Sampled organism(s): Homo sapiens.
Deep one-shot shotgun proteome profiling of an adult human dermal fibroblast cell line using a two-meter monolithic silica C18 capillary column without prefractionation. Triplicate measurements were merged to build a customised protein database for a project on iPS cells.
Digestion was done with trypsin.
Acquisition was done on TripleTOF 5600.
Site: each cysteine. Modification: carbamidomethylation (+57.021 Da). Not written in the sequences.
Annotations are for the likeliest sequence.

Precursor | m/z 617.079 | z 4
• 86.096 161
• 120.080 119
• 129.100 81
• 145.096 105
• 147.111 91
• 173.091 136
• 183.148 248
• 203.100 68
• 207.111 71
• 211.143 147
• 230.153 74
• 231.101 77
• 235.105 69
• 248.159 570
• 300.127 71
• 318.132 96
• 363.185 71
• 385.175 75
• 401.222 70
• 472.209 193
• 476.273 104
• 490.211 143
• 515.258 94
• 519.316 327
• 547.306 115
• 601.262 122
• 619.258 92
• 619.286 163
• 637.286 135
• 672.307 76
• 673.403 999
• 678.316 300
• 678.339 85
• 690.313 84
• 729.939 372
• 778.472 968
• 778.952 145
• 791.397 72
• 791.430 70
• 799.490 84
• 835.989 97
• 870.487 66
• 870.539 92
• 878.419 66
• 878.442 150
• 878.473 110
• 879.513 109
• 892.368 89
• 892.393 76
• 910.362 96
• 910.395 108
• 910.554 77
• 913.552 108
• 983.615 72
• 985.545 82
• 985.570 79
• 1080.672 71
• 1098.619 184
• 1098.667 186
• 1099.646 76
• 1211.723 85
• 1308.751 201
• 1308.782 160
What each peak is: {"147.111": "y1", "248.159": "y2", "363.185": "y3", "476.273": "y4", "547.306": "y5", "913.552": "y9", "673.403": "y12++", "729.939": "y13++", "778.472": "y14++", "519.316": "y14+++", "835.989": "y15++", "173.091": "b2", "490.211": "b5", "637.286": "b6", "910.395": "b9", "230.153": "y2-H2O", "870.487": "y16-H2O++", "385.175": "b4-H2O", "472.209": "b5-H2O", "690.313": "b7-H2O", "892.368": "b9-H2O", "145.096": "a2", "211.143": "PI internal", "318.132": "TES internal", "86.096": "imm L/I", "120.080": "imm F"}
Peptide call: TATESFASDPILYRPVAVALDTK
Reliability: 0.99
Modifications: none
Molecular formula: C111H177N27O36
Theoretical neutral mass: 2464.2850 Da
Share of listed intensity explained: 58%
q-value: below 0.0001
Taxon: Homo sapiens
Observed mass: 2464.287 Da
Residues whose order the peaks leave open: T1-A2, T3-S5, A7-S8, L12-R14, P15-V18